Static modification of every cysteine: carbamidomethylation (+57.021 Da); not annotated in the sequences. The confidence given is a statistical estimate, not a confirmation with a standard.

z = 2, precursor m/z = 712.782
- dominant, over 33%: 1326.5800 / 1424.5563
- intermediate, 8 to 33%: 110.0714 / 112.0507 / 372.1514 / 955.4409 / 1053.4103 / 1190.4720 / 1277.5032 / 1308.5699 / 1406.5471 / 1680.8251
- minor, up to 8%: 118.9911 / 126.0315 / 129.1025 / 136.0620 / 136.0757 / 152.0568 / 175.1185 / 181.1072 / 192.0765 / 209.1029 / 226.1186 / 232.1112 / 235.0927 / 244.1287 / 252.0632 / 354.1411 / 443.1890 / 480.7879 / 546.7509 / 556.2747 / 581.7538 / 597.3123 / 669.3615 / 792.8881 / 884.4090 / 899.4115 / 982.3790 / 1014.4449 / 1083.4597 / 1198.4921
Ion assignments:
m/z 1424.5563: prec
m/z 1053.4103: b9
m/z 372.1514: y3
m/z 955.4409: b9-H3PO4
m/z 110.0714: Imm-H
m/z 1190.4720: b10
m/z 1277.5032: b11
m/z 443.1890: y4
m/z 244.1287: b2
m/z 1198.4921: y11-H3PO4
m/z 1083.4597: y10-H3PO4
m/z 982.3790: b8
m/z 235.0927: y2
m/z 556.2747: y5
m/z 1014.4449: y9
m/z 884.4090: b8-H3PO4
m/z 546.7509: b10-H3PO4++
m/z 669.3615: y6
m/z 226.1186: b2-H2O
m/z 899.4115: y8
m/z 354.1411: y3-H2O
Possible peptides:
#1 KDS(+79.97)DDDLIAHSE (confidence 99%)
Modifications: phosphorylation on S3 | Formula: C54H86N15O28P | Monoisotopic mass: 1423.5504 Da | Intensity explained: 56% | Bonds covered: 9 of 11 | Observed mass: 1423.549 Da | Cleavage: one end was not made by the enzyme | Order not fixed by the main ion series: K1-D2

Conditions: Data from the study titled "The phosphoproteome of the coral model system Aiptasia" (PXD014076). The biological source of the sample is Exaiptasia diaphana. Sample details: material: whole anemones; extract: TiO2 phosphopeptide enrichment after high pH fractionation. The peptides result from digestion with trypsin. Fragments with a clear isotope pattern were recalculated as singly charged ions.